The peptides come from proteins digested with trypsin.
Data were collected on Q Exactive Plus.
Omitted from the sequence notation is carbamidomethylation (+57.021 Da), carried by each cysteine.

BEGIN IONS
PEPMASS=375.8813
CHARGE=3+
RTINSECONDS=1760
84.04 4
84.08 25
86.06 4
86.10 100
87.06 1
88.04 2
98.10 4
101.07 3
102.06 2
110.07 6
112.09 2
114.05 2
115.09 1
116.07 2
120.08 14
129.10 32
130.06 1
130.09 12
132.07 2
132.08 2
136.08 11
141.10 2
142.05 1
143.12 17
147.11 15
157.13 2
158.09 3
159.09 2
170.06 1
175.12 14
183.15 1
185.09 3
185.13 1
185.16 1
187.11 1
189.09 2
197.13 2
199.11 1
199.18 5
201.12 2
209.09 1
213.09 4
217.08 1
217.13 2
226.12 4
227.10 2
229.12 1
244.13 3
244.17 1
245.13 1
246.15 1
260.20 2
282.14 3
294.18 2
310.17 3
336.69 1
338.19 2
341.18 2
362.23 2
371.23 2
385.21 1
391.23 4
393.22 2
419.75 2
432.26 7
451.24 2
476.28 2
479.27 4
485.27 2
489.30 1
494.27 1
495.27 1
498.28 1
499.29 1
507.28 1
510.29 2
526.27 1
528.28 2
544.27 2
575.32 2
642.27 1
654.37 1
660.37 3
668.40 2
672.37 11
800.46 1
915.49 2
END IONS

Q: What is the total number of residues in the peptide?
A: The peptide has 10 residues.

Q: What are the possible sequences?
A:
  LPDKPPSPFK (firm)

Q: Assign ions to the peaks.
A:
86.10 → immonium L/I
129.10 → y1-H2O+
84.08 → immonium K-NH3
147.11 → y1+
120.08 → immonium F
130.09 → y1-NH3+
672.37 → y6+
391.23 → y3+
213.09 → int. PD
185.09 → int. PS
244.13 → int. DK
282.14 → int. PPS
294.18 → y2+
575.32 → y5+
88.04 → immonium D
338.19 → y9+++
915.49 → y8+
341.18 → int. PDK
217.13 → int. PF-CO
336.69 → y6++
245.13 → int. PF
800.46 → y7+
526.27 → int. PPSPF
183.15 → a2+